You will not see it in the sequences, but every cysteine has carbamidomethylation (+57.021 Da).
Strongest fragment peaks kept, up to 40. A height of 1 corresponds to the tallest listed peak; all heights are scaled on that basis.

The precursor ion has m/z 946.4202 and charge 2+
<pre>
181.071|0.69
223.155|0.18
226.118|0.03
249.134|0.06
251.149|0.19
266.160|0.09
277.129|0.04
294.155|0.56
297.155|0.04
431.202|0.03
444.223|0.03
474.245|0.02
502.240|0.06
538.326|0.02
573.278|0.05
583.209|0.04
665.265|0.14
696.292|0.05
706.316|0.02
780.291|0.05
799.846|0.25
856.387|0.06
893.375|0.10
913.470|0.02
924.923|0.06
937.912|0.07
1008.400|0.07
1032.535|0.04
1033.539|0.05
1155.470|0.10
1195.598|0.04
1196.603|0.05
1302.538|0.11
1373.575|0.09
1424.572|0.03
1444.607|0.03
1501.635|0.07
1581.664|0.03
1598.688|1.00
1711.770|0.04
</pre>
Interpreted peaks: 181.071 [b1], 226.118 [int(PGA)], 266.160 [a2], 294.155 [b2], 297.155 [int(PGAA)], 444.223 [int(PGAAF)], 665.265 [y5], 780.291 [y6], 799.846 [y14^2], 856.387 [y15^2], 893.375 [y7], 937.912 [parent-NH3^2], 1008.400 [y8], 1155.470 [y9], 1302.538 [y10], 1373.575 [y11], 1444.607 [y12], 1501.635 [y13], 1581.664 [y14-NH3], 1598.688 [y14], 1711.770 [y15]
Match: [Carbamyl]-HIPGAAFFDIDQCSDR
Certainty: confident, 99%
Alternative assignments: none close
PTMs: carbamylation on the N-terminus
Formula: C81H118N24O27S
Theoretical neutral mass: 1890.8319 Da
Matched intensity: 77%
Backbone bonds with an ion: 11 of 15
Source protein: 3-mercaptopyruvate sulfurtransferase (MPST, P25325)
Protein's organism: Homo sapiens
Measured neutral mass: 1890.826 Da
Order not fixed by the main ion series: Q12-R16

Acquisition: Taxon: Homo sapiens. The study examines how HER2-positive BT-474 breast cancer cells respond to the kinase inhibitor lapatinib and how kinome reprogramming and signalling rewiring arise in an established lapatinib-resistant cell line model. Proteome, kinome and phosphoproteome were profiled by mass spectrometry in three biological replicates. Experimental condition: strain: BT-474; material: cultured breast cancer cells; extract: full proteome, hydrophilic strong anion exchange fractionation; fraction: 17. The enzyme used for digestion was trypsin. Fragmentation technique: HCD.